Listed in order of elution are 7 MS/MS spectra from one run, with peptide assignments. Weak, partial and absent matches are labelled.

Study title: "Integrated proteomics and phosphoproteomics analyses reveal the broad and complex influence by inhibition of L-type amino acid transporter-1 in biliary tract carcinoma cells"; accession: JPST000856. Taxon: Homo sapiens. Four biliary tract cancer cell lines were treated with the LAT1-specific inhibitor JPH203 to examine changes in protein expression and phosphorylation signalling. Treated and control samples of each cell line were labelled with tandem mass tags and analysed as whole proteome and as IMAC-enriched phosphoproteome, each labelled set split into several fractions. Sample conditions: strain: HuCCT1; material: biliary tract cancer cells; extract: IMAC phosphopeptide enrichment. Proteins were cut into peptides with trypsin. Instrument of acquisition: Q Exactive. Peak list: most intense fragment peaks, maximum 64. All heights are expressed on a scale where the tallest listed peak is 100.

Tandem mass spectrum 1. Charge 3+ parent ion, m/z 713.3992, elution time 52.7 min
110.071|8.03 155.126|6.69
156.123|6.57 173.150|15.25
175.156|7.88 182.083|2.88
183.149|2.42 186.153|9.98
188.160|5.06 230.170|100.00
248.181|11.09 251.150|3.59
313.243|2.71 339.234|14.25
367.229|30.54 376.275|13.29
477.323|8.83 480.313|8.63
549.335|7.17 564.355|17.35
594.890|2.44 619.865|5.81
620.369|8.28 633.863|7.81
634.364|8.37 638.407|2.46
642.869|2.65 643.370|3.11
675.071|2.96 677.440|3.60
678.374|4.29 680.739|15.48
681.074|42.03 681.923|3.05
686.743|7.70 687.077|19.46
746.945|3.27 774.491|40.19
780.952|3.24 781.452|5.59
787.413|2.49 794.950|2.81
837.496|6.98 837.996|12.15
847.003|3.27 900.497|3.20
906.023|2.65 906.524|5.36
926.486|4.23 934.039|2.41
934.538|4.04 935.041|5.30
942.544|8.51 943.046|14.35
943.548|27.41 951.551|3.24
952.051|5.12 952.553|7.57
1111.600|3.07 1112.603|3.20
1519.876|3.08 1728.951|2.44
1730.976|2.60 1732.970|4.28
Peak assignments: 376.275 [y1 +K[TMT6plex]], 477.323 [y2 +T], 564.355 [y3 +S], 677.440 [y4 +L], 774.491 [y5 +P], 594.890 [y7^2 +GK[TMT6plex]], 638.407 [y8^2 +S], 681.923 [y9^2 +S], 367.229 [b1 +[TMT6plex]-H], 480.313 [b2 +L], 780.952 [y11-H3PO4^2], 837.496 [y12-H3PO4^2], 549.335 [b3-H3PO4], 678.374 [b4-H3PO4], 633.863 [b8-H3PO4^2], 339.234 [a1], 680.739 [precursor-H3PO4^3], 110.071 [Imm-H], 230.170 [tag ion], 634.364 [b8-H3PO4^2 iso1], 781.452 [y11-H3PO4^2 iso1], 837.996 [y12-H3PO4^2 iso1]
Suggested sequence: [TMT6plex]-HLS[Phospho]ESSGK[TMT6plex]PLSTK[TMT6plex]
Est. probability: 95%

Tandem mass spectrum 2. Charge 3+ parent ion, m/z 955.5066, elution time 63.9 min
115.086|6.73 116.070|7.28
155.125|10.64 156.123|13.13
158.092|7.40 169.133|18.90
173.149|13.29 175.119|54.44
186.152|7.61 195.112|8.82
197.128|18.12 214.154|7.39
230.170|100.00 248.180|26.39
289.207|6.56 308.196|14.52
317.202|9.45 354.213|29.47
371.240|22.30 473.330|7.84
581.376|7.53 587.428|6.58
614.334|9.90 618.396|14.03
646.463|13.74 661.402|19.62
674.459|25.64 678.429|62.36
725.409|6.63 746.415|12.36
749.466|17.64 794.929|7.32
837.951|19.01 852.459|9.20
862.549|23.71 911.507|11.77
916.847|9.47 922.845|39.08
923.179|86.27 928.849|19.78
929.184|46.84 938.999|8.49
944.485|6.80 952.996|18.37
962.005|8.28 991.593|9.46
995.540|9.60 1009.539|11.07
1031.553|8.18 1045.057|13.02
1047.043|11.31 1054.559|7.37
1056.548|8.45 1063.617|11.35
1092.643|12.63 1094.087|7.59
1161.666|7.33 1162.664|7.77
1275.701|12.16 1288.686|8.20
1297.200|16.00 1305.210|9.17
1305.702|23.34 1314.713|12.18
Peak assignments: 175.119 [y1 +R], 371.240 [y3 +PV], 581.376 [y5 +PL], 678.429 [y6 +P], 749.466 [y7 +A], 862.549 [y8 +L], 991.593 [y9 +E], 1092.643 [y10 +T], 317.202 [b1 +[TMT6plex]-S], 674.459 [b2 +K[TMT6plex]], 1063.617 [b5 +PYE], 746.415 [b9^2], 158.092 [y1-NH3], 354.213 [y3-NH3], 661.402 [y6-NH3], 1161.666 [y11-H3PO4], 1275.701 [y12-H3PO4], 852.459 [y16-H3PO4^2], 1047.043 [y19-H3PO4^2], 794.929 [b10-NH3^2], 837.951 [b11-H3PO4^2], 952.996 [b13-H3PO4^2], 1009.539 [b14-H3PO4^2], 1045.057 [b15-H3PO4^2], 289.207 [a1], 646.463 [a2], 922.845 [precursor-H3PO4^3], 169.133 [int PV-CO], 195.112 [int PP], 197.128 [int PV], 308.196 [int PPL], 230.170 [tag ion], 923.179 [precursor-H3PO4^3 iso1], 1162.664 [y11-H3PO4 iso1]
Suggested sequence: [TMT6plex]-SK[TMT6plex]PYEGSQRNS[Phospho]TELAPPLPVR
Est. probability: 98%

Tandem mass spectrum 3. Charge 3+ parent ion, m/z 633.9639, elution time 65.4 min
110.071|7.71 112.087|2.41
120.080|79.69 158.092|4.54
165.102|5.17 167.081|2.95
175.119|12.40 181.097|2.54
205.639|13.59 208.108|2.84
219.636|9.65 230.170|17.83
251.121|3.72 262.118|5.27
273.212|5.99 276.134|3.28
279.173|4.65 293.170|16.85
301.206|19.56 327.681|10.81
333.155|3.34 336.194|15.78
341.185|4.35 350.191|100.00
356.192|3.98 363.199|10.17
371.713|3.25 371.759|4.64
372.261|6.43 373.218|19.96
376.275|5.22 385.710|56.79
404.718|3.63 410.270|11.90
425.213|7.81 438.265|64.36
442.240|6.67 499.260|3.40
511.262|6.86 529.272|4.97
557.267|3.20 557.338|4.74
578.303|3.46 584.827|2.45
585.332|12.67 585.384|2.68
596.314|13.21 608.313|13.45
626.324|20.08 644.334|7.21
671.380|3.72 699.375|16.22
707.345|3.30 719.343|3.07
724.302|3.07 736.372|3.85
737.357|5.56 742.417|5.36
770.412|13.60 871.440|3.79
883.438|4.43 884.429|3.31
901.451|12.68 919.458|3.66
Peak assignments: 175.119 [y1 +R], 373.218 [y3 +PT], 724.302 [y6 +PSS[Phospho]], 301.206 [b1 +[TMT6plex]-A], 438.265 [b2 +H], 219.636 [b2^2], 585.332 [b3 +F], 293.170 [b3^2], 699.375 [b4 +N], 350.191 [b4^2], 770.412 [b5 +A], 385.710 [b5^2], 901.451 [b6 +M], 158.092 [y1-NH3], 356.192 [y3-NH3], 442.240 [y4-H3PO4], 529.272 [y5-H3PO4], 626.324 [y6-H3PO4], 341.185 [b4-H2O^2], 883.438 [b6-H2O], 884.429 [b6-NH3], 273.212 [a1], 410.270 [a2], 557.338 [a3], 671.380 [a4], 742.417 [a5], 262.118 [int FN], 276.134 [int FQ], 333.155 [int FNA], 110.071 [Imm-H], 112.087 [Imm-R-NH3], 120.080 [Imm-F], 230.170 [tag ion]
Suggested sequence: [TMT6plex]-AHFNAMFQPSS[Phospho]PTR
Est. probability: 95%

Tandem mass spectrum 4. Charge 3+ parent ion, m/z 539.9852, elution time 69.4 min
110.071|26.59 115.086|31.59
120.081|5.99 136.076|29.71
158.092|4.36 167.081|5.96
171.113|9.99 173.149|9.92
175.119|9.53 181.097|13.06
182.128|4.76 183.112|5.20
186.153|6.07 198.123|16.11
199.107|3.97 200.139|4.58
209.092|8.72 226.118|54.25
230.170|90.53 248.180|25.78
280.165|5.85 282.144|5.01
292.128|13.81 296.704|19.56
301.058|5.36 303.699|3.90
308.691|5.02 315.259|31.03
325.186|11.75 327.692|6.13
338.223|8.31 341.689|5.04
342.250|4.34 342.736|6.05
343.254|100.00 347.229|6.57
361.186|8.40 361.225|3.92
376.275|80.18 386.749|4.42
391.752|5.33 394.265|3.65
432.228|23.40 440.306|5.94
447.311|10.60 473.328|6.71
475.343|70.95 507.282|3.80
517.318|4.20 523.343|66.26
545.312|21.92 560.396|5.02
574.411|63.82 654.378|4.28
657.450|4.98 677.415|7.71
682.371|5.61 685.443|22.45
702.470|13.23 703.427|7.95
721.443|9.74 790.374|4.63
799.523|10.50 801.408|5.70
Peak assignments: 376.275 [y1 +K[TMT6plex]], 475.343 [y2 +V], 574.411 [y3 +V], 702.470 [y4 +Q], 799.523 [y5 +P], 343.254 [b1 +[TMT6plex]-L], 440.306 [b2 +P], 685.443 [y4-NH3], 391.752 [y5-NH3^2], 523.343 [b3-H3PO4], 721.443 [b5-H3PO4], 801.408 [b5-H2O], 315.259 [a1], 171.113 [int PT-CO], 181.097 [int PT-H2O], 198.123 [int PQ-CO], 199.107 [int PT], 226.118 [int PQ], 325.186 [int PQV], 230.170 [tag ion]
Suggested sequence: [TMT6plex]-LPT[Phospho]PTPQVVK[TMT6plex]
Est. probability: 95%

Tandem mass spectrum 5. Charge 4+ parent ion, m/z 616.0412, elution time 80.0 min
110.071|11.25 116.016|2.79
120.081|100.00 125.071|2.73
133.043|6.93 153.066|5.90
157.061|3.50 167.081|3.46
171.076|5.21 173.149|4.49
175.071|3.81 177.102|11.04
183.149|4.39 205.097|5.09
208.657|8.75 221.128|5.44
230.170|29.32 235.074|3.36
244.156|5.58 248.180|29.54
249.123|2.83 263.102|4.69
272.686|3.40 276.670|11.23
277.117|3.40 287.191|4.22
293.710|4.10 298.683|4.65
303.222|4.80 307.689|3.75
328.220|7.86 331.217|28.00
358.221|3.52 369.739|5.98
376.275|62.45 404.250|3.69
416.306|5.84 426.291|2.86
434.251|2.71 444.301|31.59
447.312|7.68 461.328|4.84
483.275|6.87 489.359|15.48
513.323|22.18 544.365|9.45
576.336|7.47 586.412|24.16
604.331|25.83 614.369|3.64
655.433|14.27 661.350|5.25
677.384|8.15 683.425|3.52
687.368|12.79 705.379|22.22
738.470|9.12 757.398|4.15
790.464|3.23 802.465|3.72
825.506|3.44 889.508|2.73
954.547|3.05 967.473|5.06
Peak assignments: 376.275 [y1 +K[TMT6plex]], 489.359 [y2 +I], 586.412 [y3 +P], 293.710 [y3^2], 331.217 [b1 +[TMT6plex]-T], 444.301 [b2 +I], 604.331 [b3 +C[Carbamidomethyl]], 705.379 [b4 +T], 967.473 [b6 +FD], 655.433 [y4-H3PO4], 328.220 [y4-H3PO4^2], 802.465 [y5-H3PO4], 889.508 [y6-H3PO4], 426.291 [b2-H2O], 687.368 [b4-H2O], 303.222 [a1], 416.306 [a2], 576.336 [a3], 677.384 [a4], 157.061 [int SS-H2O], 175.071 [int SS], 177.102 [int GF-CO], 205.097 [int GF], 221.128 [int TF-CO], 235.074 [int SM[Oxidation]], 249.123 [int TF], 263.102 [int FD], 277.117 [int FE], 120.081 [Imm-F], 133.043 [Imm-C(cam)], 230.170 [tag ion]
Suggested sequence: [TMT6plex]-TIC[Carbamidomethyl]TFDSSGFESM[Oxidation]S[Phospho]PIK[TMT6plex]
Est. probability: 99%

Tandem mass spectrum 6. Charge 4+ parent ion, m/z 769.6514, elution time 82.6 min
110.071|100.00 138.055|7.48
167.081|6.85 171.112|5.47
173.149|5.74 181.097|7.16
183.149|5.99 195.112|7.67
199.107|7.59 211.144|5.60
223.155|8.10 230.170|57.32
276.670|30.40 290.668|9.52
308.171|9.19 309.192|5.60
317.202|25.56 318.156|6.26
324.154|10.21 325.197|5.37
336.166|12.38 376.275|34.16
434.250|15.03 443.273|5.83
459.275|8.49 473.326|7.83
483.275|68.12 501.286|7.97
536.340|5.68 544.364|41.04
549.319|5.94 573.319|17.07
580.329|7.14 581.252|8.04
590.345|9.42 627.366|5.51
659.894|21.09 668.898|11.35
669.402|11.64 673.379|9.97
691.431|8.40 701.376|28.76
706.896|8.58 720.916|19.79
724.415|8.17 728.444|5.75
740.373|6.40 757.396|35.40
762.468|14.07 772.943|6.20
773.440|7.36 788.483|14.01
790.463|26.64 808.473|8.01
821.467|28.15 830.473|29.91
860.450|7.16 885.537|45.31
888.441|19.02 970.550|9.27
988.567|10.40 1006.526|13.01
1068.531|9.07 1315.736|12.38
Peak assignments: 376.275 [y1 +K[TMT6plex]], 544.364 [y3 +PA], 691.431 [y4 +F], 788.483 [y5 +P], 885.537 [y6 +P], 443.273 [y6^2], 317.202 [b1 +[TMT6plex]-S], 581.252 [b3 +PS[Phospho]], 888.441 [b6 +PPL], 659.894 [y10-H3PO4^2], 724.415 [y11-H3PO4^2], 772.943 [y12-H3PO4^2], 821.467 [y13-H3PO4^2], 483.275 [b3-H3PO4], 580.329 [b4-H3PO4], 790.463 [b6-H3PO4], 988.567 [b8-H3PO4], 1068.531 [b8-H2O], 860.450 [a6], 171.112 [int PT-CO], 181.097 [int PT-H2O], 183.149 [int PL-CO], 195.112 [int PP], 199.107 [int PT], 211.144 [int PL], 318.156 [int PTH-H2O], 324.154 [int PPE], 336.166 [int PTH], 110.071 [Imm-H], 230.170 [tag ion], 773.440 [y12-H3PO4^2 iso1]
Suggested sequence: [TMT6plex]-SPS[Phospho]PPLPTHIPPEPPRT[Phospho]PPFPAK[TMT6plex]
Est. probability: 98%

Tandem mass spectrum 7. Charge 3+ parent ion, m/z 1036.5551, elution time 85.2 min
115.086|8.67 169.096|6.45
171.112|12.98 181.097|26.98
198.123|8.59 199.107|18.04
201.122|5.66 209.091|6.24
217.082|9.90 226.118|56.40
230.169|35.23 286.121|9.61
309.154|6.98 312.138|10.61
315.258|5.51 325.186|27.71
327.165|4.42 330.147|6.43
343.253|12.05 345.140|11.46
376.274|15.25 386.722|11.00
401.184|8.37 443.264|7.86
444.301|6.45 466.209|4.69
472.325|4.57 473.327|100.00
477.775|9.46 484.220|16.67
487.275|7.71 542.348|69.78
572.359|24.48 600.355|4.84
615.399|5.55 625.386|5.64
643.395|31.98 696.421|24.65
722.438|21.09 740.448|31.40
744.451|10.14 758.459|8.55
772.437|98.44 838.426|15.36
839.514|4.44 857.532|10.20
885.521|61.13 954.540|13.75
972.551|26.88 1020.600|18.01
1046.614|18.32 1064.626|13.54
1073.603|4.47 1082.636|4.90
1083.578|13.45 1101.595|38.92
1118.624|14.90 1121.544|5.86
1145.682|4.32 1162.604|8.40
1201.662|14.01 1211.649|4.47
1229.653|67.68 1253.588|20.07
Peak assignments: 376.274 [y1 +K[TMT6plex]], 473.327 [y2 +P], 772.437 [y5 +PDS], 386.722 [y5^2], 885.521 [y6 +I], 443.264 [y6^2], 972.551 [y7 +S], 1101.595 [y8 +E], 542.348 [y3-H2O], 954.540 [y7-H2O], 477.775 [y7-H2O^2], 1083.578 [y8-H2O], 230.169 [tag ion]
Suggested sequence: [TMT6plex]-AYERHVLLLGFTPLS[Phospho]ESIPDSPK[TMT6plex]
Est. probability: 35%
Next best: [TMT6plex]-AYERHVLLLGFT[Phospho]PLSESIPDSPK[TMT6plex], 35%; [TMT6plex]-AYERHVLLLGFTPLSES[Phospho]IPDSPK[TMT6plex], 15%